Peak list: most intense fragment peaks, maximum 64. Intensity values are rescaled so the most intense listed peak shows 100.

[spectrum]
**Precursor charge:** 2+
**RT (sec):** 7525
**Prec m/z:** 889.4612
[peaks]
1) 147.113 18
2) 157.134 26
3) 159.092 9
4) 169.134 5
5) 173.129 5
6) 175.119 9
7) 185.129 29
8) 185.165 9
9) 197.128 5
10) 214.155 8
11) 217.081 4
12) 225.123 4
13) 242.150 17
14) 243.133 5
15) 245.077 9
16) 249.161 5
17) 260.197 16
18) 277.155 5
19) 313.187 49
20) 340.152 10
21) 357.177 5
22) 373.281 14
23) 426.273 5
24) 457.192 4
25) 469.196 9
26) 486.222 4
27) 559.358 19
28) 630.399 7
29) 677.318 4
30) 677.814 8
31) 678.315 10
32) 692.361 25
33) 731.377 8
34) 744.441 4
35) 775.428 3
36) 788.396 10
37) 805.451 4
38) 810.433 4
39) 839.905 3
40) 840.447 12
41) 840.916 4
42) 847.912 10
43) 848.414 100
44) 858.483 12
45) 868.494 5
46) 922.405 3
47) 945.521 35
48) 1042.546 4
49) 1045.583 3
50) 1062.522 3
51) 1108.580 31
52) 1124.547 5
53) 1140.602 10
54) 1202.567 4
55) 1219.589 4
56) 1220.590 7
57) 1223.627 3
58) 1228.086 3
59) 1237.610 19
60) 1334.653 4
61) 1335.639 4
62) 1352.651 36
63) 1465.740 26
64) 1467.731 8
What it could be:
1) ALQLDEYSNNAWLLK (confidence 0.99)
Mods: none; Molecular formula: C81H124N20O25; Backbone bonds with an ion: 12 of 14; Protein: Uncharacterized protein (Bd3018, Q6MIX7); Taxon: Bdellovibrio bacteriovorus
Fragment assignments:
| m/z | ion |
|---|---|
| 147.113 | y(1) |
| 157.134 | a(2) |
| 159.092 | Imm-W |
| 185.129 | b(2) |
| 214.155 | int. LQ-CO |
| 217.081 | int. DE-CO |
| 242.150 | int. LQ |
| 245.077 | int. DE |
| 260.197 | y(2) |
| 313.187 | b(3) |
| 357.177 | int. QLD |
| 373.281 | y(3) |
| 426.273 | b(4) |
| 486.222 | int. QLDE |
| 559.358 | y(4) |
| 630.399 | y(5) |
| 744.441 | y(6) |
| 788.396 | y(13)-H2O 2+ |
| 858.483 | y(7) |
| 945.521 | y(8) |
| 1108.580 | y(9) |
| 1220.590 | y(10)-NH3 |
| 1352.651 | y(11) |
| 1465.740 | y(12) |

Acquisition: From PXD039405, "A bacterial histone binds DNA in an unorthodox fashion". Recorded for this sample: organism: Bdellovibrio bacteriovorus; material: cells; extract: whole cell extract; method: Q Exactive, HCD, 120 min gradient. Peptides were produced with trypsin as the protease. Method used for fragmentation: HCD.